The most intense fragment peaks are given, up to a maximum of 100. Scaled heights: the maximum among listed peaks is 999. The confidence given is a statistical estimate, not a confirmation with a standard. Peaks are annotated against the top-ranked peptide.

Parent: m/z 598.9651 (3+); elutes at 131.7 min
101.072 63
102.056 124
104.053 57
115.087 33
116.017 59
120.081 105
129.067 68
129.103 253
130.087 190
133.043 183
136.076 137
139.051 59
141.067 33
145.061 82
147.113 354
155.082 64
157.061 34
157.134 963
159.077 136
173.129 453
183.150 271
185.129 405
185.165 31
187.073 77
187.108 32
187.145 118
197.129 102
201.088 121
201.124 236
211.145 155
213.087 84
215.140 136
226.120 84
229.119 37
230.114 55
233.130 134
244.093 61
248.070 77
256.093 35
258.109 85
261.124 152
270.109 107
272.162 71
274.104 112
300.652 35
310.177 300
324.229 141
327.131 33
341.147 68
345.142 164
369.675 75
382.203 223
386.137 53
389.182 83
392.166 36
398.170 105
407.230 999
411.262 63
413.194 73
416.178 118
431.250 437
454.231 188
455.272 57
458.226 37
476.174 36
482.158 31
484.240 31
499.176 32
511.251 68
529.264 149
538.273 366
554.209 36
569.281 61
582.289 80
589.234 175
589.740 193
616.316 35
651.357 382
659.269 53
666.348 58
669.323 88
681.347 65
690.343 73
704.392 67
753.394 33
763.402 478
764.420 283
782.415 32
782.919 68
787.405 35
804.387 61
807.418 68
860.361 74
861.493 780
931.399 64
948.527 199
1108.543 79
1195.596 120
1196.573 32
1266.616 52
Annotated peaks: y1 = 147.113 | y2 = 310.177 | y3 = 407.230 | y4 = 538.273 | y5 = 651.357 | y7 = 861.493 | y7++ = 431.250 | y8 = 948.527 | y10 = 1195.596 | y11 = 1266.616 | b2 = 185.129 | b3 = 272.162 | b5 = 458.226 | b6 = 529.264 | y1-H2O = 129.103 | y1-NH3 = 130.087 | y4-NH3++ = 261.124 | b6-H2O = 511.251 | b7-H2O = 582.289 | a2 = 157.134 | int AS-H2O = 141.067 | int SG = 145.061 | int AS = 159.077 | int LS-CO = 173.129 | int PI-CO = 183.150 | int GE = 187.073 | int EA = 201.088 | int LS = 201.124 | int PI = 211.145 | int AAS = 230.114 | int SC(cam) = 248.070 | int SGE-H2O = 256.093 | int GEA = 258.109 | int SGE = 274.104 | int PII = 324.229 | int SGEA = 345.142 | int MPY = 392.166 | int SPII = 411.262 | int PIIM = 455.272 | imm(E) = 102.056 | imm(M) = 104.053 | imm(C(cam)) = 133.043 | imm(Y) = 136.076
Peptide candidates:
  ALSGEAASC(cam)SPIIMPYK (confident)
Formula: C78H127N19O25S2
Calculated monoisotopic mass: 1793.8692 Da
Precursor mass error: +2.4 ppm
Intensity explained: 66%
From protein: Ensconsin (MAP7, Q14244)
Residues: 245-261
Organism: Homo sapiens
Neutral mass: 1793.873 Da
Order taken from the database: A1-L2, G4-E5, S8-C9, P11-I12

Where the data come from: Organism: Homo sapiens. The sample: material: colorectal tissue, microdissected cells (FFPE); clinical group: adenoma. MS/MS fragmentation: HCD.